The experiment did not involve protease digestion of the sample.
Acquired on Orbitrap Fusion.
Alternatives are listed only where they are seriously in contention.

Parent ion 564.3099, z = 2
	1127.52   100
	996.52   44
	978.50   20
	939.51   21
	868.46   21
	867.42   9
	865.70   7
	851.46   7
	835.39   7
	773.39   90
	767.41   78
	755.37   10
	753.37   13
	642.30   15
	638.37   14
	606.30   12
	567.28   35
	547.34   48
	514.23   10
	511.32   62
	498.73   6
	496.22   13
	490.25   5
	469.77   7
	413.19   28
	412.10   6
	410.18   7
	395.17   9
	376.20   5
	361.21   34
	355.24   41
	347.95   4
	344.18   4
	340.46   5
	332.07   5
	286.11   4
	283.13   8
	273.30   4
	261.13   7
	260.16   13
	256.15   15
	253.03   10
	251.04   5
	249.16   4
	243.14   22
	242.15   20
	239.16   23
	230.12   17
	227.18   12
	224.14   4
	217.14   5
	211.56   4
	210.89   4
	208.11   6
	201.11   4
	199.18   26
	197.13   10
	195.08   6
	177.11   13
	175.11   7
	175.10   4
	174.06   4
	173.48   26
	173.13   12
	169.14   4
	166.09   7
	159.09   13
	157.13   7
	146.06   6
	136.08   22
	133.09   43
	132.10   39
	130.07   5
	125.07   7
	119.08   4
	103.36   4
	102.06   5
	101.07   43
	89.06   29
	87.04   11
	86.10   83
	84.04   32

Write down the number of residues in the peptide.
9 residues in total.

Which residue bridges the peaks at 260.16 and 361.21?
The gap is 101.05, which matches threonine (T), residue mass 101.05.

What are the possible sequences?
LLQPWETQL (near certain)

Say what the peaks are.
immonium E-H2O	84.04
immonium L/I	86.10
immonium Q	101.07
immonium E	102.06
y1	132.10
immonium W	159.09
a2	199.18
b2	227.18
y2-H2O	242.15
y2-NH3	243.14
y2	260.16
y3-NH3	344.18
b3	355.24
y3	361.21
PWE-H2O internal	395.17
PWE internal	413.19
y4	490.25
PWET internal	514.23
b5	638.37
PWETQ internal	642.30
y6-H2O	755.37
b6	767.41
y6	773.39
b7	868.46
b8	996.52
Probable co-eluting peptide: VM[Oxidation]YPVFNEL (2+, m/z 564.28): b3 410.18, b5 606.30, b6 753.37, b7 867.42